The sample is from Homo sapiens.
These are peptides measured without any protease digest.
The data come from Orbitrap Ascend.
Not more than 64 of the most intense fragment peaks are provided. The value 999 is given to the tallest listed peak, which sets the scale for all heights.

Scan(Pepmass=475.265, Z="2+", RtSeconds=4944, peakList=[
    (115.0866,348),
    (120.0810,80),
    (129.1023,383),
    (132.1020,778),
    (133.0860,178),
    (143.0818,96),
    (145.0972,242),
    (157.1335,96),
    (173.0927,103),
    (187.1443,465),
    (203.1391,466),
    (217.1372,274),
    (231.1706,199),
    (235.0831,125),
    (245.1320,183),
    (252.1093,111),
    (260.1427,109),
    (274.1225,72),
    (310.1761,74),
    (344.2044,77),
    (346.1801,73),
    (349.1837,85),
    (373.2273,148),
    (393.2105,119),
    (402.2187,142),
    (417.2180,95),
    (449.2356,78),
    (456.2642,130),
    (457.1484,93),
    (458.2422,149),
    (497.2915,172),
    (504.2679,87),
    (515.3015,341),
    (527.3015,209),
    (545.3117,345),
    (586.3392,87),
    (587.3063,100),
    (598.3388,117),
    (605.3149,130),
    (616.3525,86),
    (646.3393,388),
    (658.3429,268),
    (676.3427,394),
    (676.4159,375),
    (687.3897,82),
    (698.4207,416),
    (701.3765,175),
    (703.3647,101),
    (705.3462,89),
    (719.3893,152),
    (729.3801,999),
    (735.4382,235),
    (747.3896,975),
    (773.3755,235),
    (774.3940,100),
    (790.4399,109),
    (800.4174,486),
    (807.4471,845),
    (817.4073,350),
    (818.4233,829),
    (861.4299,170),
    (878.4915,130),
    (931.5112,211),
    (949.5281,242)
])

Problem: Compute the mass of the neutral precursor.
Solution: 948.515 Da, where the mass equals 2 times (m/z − 1.00728).

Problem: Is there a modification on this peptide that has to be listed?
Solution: None.

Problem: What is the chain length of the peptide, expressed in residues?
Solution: 9 amino acid residues.

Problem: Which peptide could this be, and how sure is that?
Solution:
- AAMKLMTAL (prob. 99%)

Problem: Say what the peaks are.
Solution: 729.3801 b7-H2O; 747.3896 b7; 807.4471 y7; 818.4233 b8; 132.1020 y1; 800.4174 b8-H2O; 203.1391 y2; 646.3393 b6; 115.0866 a2; 515.3015 b5; 217.1372 int LM-CO; 949.5281 prec; 145.0972 int TA-CO; 245.1320 int LM; 497.2915 b5-H2O; 373.2273 int MKL; 402.2187 b4; 878.4915 y8; 260.1427 int MK; 173.0927 int TA; 143.0818 b2; 417.2180 y4-H2O; 504.2679 int MKLM; 346.1801 int LMT; 274.1225 b3

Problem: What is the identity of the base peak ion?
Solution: The annotation at m/z 729.3801 is b7-H2O, which stands for the first 7 residues (AAMKLMT), charge 1+ after loss of water.